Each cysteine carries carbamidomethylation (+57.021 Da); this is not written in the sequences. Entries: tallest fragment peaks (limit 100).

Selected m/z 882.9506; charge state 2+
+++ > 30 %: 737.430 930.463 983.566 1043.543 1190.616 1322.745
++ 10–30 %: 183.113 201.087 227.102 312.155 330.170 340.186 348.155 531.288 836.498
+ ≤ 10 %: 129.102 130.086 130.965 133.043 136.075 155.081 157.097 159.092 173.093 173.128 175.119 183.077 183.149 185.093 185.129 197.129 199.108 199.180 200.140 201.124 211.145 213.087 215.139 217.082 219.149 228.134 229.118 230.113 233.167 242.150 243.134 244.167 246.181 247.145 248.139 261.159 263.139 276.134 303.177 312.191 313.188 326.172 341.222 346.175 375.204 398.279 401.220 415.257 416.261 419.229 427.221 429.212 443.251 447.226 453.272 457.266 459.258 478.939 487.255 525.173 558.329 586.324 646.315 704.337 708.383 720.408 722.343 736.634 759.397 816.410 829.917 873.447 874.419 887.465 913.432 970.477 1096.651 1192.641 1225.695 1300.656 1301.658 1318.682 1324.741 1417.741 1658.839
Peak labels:
ion	m/z
y1	175.12
y2	303.18
y3	416.26
y4	531.29
y5	646.32
y6	759.40
y7	873.45
y8	930.46
y9	1043.54
y10	1190.62
y11	1318.68
y12	1417.74
b2	201.09
b3	348.16
b4	447.23
b6	722.34
y8-NH3	913.43
y11-H2O	1300.66
y11-NH3	1301.66
b2-H2O	183.08
b4-H2O	429.21
b6-H2O	704.34
a2	173.09
a4	419.23
internal FVQ	375.20
Ranked matches:
  EAFVQFIGNLDDIQR (99%)
Calculated mass: 1763.8842 Da
Precursor error: +1.4 ppm
Matched intensity: 34%
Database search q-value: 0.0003
Protein match: cGMP-dependent protein kinase (NEMVEDRAFT_v1g244400, A7SCZ7)
Protein positions: 305-319
Order taken from the database: E1-A2

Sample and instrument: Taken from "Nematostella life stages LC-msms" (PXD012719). Organism of origin: Nematostella vectensis. Digested with trypsin. Instrument of acquisition: Q Exactive. Peaks come from MaxQuant's processed lists, in which most multiply charged fragments are given as 1+.